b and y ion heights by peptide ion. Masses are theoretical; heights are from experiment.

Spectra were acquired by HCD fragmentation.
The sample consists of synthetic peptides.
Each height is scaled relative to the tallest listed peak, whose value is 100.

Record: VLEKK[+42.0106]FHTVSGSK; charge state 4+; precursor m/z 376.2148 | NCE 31
147.1128|58 y1
213.1598|15 b2
234.1448|32 y2
291.1663|34 y3
358.1903|16 y7++
378.1983|100 y4
430.5665|4 y11+++
431.7245|10 y8++
462.7687|9 b7++
468.2611|24 y12+++
477.2667|40 y5
513.2925|3 b8++
516.7773|43 y9++
562.8268|3 b9++
578.3144|73 y6
580.8248|73 y10++
645.3461|24 y11++
715.3734|34 y7
862.4418|43 y8
1032.5472|22 y9

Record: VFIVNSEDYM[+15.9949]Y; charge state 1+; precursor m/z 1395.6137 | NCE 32
247.1441|100 b2
329.1166|31 y2
360.2282|74 b3
459.2966|11 b4
492.1799|11 y3
573.3395|3 b5
607.2068|1 y4
660.3715|3 b6
904.4411|4 b8

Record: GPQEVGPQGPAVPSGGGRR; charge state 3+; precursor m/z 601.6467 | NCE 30
155.0815|6 b2
175.1190|4 y1
283.1401|7 b3
343.6883|9 y7++
412.1827|11 b4
477.2674|4 y10++
505.7781|8 y11++
511.2511|6 b5
568.2725|3 b6
569.8074|2 y12++
589.3165|1 y6
618.3338|31 y13++
646.8445|100 y14++
686.3693|7 y7
696.3787|46 y15++
760.9000|36 y16++
824.9293|19 y17++
953.5275|1 y10

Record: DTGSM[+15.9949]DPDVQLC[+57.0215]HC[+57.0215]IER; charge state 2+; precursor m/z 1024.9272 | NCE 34
175.1190|25 y1
217.0819|11 b2
304.1616|11 y2
361.1354|9 b4
417.2456|11 y3
508.1708|10 b5
558.2579|2 y8++
577.2762|33 y4
607.7921|22 y9++
623.1978|8 b6
665.3055|5 y10++
713.8319|79 y11++
714.3351|61 y5
771.3454|9 y12++
874.3658|68 y6
934.3458|2 b9
987.4499|60 y7
1115.5084|68 y8
1214.5769|45 y9
1329.6038|18 y10
1426.6566|100 y11
1541.6835|11 y12

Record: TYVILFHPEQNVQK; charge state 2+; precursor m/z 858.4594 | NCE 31
147.1128|13 y1
265.1183|94 b2
275.1714|12 y2
364.1867|85 b3
374.2398|5 y3
477.2708|34 b4
488.2827|7 y4
490.2514|8 y8++
563.7856|3 y9++
590.3548|11 b5
616.3413|10 y5
620.3276|8 y10++
671.8431|2 b11++
676.8697|8 y11++
726.4039|6 y12++
737.4232|7 b6
745.3839|7 y6
807.9355|1 y13++
842.4366|100 y7
874.4822|13 b7
979.4955|39 y8
1100.5775|2 b9
1126.5640|33 y9
1228.6361|4 b10
1239.6481|24 y10
1342.6790|12 b11
1352.7321|13 y11
1441.7474|9 b12
1451.8005|5 y12
1569.8060|3 b13

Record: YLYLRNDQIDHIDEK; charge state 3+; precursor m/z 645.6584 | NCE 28
147.1128|6 y1
276.1554|19 y2
277.1547|18 b2
378.6798|3 y6++
391.1823|3 y3
504.2664|3 y4
553.3021|3 b4
641.3253|9 y5
691.8366|3 y11++
716.3544|7 b11++
748.3786|15 y12++
756.3522|11 y6
829.9103|96 y13++
830.4099|100 b13++
869.4363|2 y7
886.4523|29 y14++
894.9312|7 b14++
938.4730|3 b7
1066.5316|6 b8
1179.6157|2 b9
1294.6426|3 b10

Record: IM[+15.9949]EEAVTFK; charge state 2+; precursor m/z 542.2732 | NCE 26
147.1128|6 y1
261.1267|32 b2
294.1812|7 y2
390.1693|7 b3
395.2289|17 y3
485.7311|40 y8++
494.2973|5 y4
519.2119|3 b4
565.3344|11 y5
590.2490|2 b5
689.3174|3 b6
694.3770|15 y6
790.3651|1 b7
823.4196|100 y7
970.4550|33 y8